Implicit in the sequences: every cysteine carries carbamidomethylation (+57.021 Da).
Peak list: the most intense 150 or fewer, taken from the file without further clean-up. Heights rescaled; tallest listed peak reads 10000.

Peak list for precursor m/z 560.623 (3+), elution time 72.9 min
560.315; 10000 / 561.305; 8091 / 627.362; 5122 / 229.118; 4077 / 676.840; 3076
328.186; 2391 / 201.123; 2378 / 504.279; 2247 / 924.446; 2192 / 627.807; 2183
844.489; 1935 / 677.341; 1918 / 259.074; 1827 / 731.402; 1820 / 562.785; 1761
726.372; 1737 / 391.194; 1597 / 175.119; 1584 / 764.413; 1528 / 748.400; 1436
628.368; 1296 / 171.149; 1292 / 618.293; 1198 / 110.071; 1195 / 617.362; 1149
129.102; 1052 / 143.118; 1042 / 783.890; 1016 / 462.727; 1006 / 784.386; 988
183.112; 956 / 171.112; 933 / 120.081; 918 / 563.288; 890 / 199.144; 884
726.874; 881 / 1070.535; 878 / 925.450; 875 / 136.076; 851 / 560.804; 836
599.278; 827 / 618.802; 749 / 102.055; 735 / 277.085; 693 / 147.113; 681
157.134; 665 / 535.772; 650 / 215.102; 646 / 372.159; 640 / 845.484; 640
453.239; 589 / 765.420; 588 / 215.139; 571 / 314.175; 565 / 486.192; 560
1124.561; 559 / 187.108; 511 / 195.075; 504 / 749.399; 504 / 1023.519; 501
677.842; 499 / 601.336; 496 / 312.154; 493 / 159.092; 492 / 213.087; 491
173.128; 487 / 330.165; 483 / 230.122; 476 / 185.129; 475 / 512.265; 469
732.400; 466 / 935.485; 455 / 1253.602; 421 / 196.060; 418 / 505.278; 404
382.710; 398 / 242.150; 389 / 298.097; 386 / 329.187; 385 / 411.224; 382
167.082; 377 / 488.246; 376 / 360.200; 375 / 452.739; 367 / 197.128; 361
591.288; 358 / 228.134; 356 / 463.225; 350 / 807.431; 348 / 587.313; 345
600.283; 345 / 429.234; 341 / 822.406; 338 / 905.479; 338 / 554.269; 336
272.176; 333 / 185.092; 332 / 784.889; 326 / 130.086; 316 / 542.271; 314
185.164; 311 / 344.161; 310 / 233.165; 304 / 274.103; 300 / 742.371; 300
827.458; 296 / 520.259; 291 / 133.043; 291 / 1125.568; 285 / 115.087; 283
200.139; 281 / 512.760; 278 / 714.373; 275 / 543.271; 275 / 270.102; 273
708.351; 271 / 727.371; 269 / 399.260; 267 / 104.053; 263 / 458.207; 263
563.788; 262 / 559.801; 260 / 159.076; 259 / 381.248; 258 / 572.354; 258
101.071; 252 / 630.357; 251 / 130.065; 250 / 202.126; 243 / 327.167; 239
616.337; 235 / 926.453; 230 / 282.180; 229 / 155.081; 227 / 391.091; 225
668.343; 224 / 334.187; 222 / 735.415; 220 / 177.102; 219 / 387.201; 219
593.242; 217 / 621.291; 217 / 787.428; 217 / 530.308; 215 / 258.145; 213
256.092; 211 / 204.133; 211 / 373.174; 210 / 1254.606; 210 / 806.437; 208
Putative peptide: LDVVETVCHPGLANR
Estimated confidence: confident, 99%
Mods: only the fixed ones; Theoretical neutral mass: 1678.8461 Da; Matched intensity: 46%; Backbone bonds with an ion: 12 of 14; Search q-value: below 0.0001
Annotated peaks:
102.055  immonium E
110.071  immonium H
133.043  immonium C(cam)
143.118  GL-CO internal
155.081  PG internal
157.134  LA-CO internal
171.112  GL internal
171.149  VV-CO internal
175.119  y1
185.129  LA internal
187.108  DV-CO internal
199.144  VV internal
201.123  a2
202.126  a2 isotope
215.102  DV internal
229.118  b2
230.122  b2 isotope
242.150  GLA internal
270.102  CH-CO internal
298.097  CH internal
312.154  VET-H2O internal
328.186  b3
329.187  b3 isotope
330.165  VET internal
360.200  y3
382.710  y7 2+
429.234  VVET internal
462.727  y8 2+
463.225  y8 2+ isotope
512.265  y9 2+
530.308  y5
554.269  y10-NH3 2+
562.785  y10 2+
563.288  y10 2+ isotope
563.788  y10 2+ 2nd isotope
618.293  y11-H2O 2+
627.362  y6
628.368  y6 isotope
676.840  y12 2+
677.341  y12 2+ isotope
677.842  y12 2+ 2nd isotope
726.372  y13 2+
726.874  y13 2+ isotope
727.371  y13 2+ 2nd isotope
764.413  y7
765.420  y7 isotope
783.890  y14 2+
784.386  y14 2+ isotope
784.889  y14 2+ 2nd isotope
924.446  y8
925.450  y8 isotope
926.453  y8 2nd isotope
1023.519  y9
1124.561  y10
1125.568  y10 isotope
1253.602  y11
1254.606  y11 isotope
Looks chimeric with: EM(+15.99)LNILSER [z=2] - b2 277.085, y3 391.194, y4 504.279, y5 617.362, y6 731.402, y7 844.489

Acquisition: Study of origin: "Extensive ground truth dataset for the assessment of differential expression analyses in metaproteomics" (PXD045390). A ground-truth metaproteomics dataset built to benchmark statistical methods for differential protein abundance. Six microbes were grown in biological quadruplicate under one or two conditions (temperature, light, medium, or closely related strains) and their peptides were mixed at defined ratios into three background matrices (mouse feces, sterile corn root, gnotobiotic mouse feces), giving 13 mixes of different complexity in quadruplicate; pure cultures were also measured. The peptides result from digestion with trypsin. How were the spectra acquired? On Orbitrap Exploris 480, using HCD.